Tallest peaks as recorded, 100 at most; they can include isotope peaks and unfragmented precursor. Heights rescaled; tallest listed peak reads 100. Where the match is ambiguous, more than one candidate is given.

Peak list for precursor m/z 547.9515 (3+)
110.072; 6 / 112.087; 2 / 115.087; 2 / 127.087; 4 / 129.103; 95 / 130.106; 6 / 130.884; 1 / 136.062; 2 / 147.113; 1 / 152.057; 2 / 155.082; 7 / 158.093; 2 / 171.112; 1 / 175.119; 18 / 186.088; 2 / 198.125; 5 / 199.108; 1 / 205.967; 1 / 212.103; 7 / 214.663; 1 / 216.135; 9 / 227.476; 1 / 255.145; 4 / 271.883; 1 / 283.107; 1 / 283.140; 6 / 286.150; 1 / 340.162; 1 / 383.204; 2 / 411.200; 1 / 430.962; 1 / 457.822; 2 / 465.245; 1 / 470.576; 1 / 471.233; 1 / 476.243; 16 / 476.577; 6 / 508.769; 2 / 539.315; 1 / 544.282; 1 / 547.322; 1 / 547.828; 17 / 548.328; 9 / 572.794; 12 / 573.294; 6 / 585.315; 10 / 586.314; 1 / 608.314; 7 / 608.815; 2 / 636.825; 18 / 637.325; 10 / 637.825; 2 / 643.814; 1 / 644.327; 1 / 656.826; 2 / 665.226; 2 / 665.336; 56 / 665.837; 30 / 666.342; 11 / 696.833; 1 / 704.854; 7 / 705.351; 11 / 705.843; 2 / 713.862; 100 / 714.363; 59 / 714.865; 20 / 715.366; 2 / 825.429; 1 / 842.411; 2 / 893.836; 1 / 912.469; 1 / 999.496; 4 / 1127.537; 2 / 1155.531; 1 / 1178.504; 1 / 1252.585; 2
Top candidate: SKPGGAGASSTRPNAQR
Confidence: firm, 99%
Other possibilities: nothing close
Monoisotopic mass: 1640.8343 Da | Error: -1.0 ppm | Intensity explained: 73% | Bond coverage: 10 of 16 | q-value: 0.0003 | Source protein: Pre-mRNA-splicing factor PRP46 (NCU02966, Q1K953) | Observed mass: 1640.833 Da | Residues the ladder does not order: S1-K2, S10-R12, P13-Q16
Peak annotations: immonium R-NH3 (112.087), PG-CO internal (127.087), PG internal (155.082), y(1)-NH3 (158.093), y(1) (175.119), NA internal (186.088), b(2)-H2O (198.125), b(2)-NH3 (199.108), PN internal (212.103), b(2) (216.135), PNA internal (283.140), y(2)-NH3 (286.150), PGGAG internal (340.162), PNAQ internal (411.200), y(8)²⁺ (465.245), y(4)-NH3 (471.233), y(15)³⁺ (476.243), y(15)³⁺ iso1 (476.577), y(9)²⁺ (508.769), y(10)²⁺ (544.282), y(11)²⁺ (572.794), y(11)²⁺ iso1 (573.294), y(5) (585.315), y(5) iso1 (586.314), y(12)²⁺ (608.314), y(12)²⁺ iso1 (608.815), y(13)²⁺ (636.825), y(13)²⁺ iso1 (637.325), y(13)²⁺ iso2 (637.825), y(14)-NH3²⁺ (656.826), y(14)²⁺ (665.336), y(14)²⁺ iso1 (665.837), y(14)²⁺ iso2 (666.342), y(15)-H2O²⁺ (704.854), y(15)-NH3²⁺ (705.351), y(15)²⁺ (713.862), y(15)²⁺ iso1 (714.363), y(15)²⁺ iso2 (714.865), y(15)²⁺ iso3 (715.366), y(7)-NH3 (825.429), y(8)-NH3 (912.469), y(9)-NH3 (999.496)

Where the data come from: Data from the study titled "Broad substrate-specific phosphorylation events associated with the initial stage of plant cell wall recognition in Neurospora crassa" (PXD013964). This one is from Neurospora crassa. Experimental condition: strain: FGSC 2489; genotype: wild type; medium: Vogel's salts, pre-grown on 2% sucrose; treatment: D-xylose; dose: 2 mM; time: 2 minute. Proteolysis was carried out with trypsin. Spectra from Q Exactive.